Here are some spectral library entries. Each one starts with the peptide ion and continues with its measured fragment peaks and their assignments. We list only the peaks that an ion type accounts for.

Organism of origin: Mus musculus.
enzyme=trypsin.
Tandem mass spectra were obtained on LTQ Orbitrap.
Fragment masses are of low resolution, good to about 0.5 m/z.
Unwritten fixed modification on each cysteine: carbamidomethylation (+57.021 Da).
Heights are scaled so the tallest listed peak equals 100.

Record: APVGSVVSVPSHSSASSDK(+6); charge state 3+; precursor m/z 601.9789
240.07 2 a3
325.14 6 b4
412.01 4 b5
493.11 12 b6-H2O
494.27 4 b6-H2O M+1
504.65 48 y10^2
511.20 7 b6
554.33 16 y11^2
578.50 75 y18^3
647.23 40 y13^2
687.17 14 y7
688.29 4 y7 M+1
696.67 12 y14^2
697.36 15 b8
740.40 8 y15^2
759.86 17 b17-H2O^2 or y16-H2O^2
769.08 100 y16^2 or b17^2
778.26 10 b9-H2O
779.24 2 b9-H2O M+1
809.43 12 y17-H2O^2
818.19 40 y17^2
1008.28 35 y10
1009.38 12 y10 M+1
1107.36 3 y11
1194.39 2 y12
Probability: 99%

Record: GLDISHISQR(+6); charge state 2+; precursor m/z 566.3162
171.18 3 b2
286.24 17 b3
323.65 10 y5^2
367.24 9 y6^2
396.30 40 y3
423.87 18 y7^2
481.18 37 y8^2
509.27 29 y4
510.27 1 y4 M+1
557.15 32 precursor-H2O^2
605.27 6 b6-H2O
623.31 14 b6
646.25 50 y5
647.40 1 y5 M+1
715.28 3 y6-H2O
718.31 3 b7-H2O
733.24 100 y6
734.36 4 y6 M+1
736.20 35 b7
737.21 1 b7 M+1
846.49 9 y7
933.47 2 b9-H2O
961.46 8 y8
Probability: 99%

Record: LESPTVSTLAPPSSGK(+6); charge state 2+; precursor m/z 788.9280
382.14 23 y8^2
481.30 2 y5
560.34 10 y6-H2O
578.44 100 y6
599.48 4 a6
609.39 10 b6-H2O
624.45 15 y13^2
627.34 12 b6
649.43 28 y7
650.34 2 y7 M+1
658.92 10 y14-H2O^2
667.87 26 y14^2
696.33 2 b7-H2O
714.26 2 b7
745.48 21 y8-NH3
762.23 10 y8
779.97 14 precursor-H2O^2
863.59 6 y9
910.56 7 b9-H2O
928.34 10 b9
950.59 30 y10
981.48 28 b10-H2O
999.46 48 b10
1000.54 2 b10 M+1
1049.52 3 y11
1247.69 8 y13
1280.67 2 b13
1334.64 5 y14
Probability: 99%

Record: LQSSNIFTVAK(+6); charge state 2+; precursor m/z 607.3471
225.16 4 b2-NH3
242.24 14 b2
424.43 5 y4
550.96 4 y10^2
571.42 12 y5
598.52 81 precursor-H2O^2
643.50 3 b6
684.53 3 y6
773.42 2 b7-NH3
885.56 10 y8
954.67 5 y9-H2O
955.73 1 y9-H2O M+1
972.63 100 y9
Probability: 99%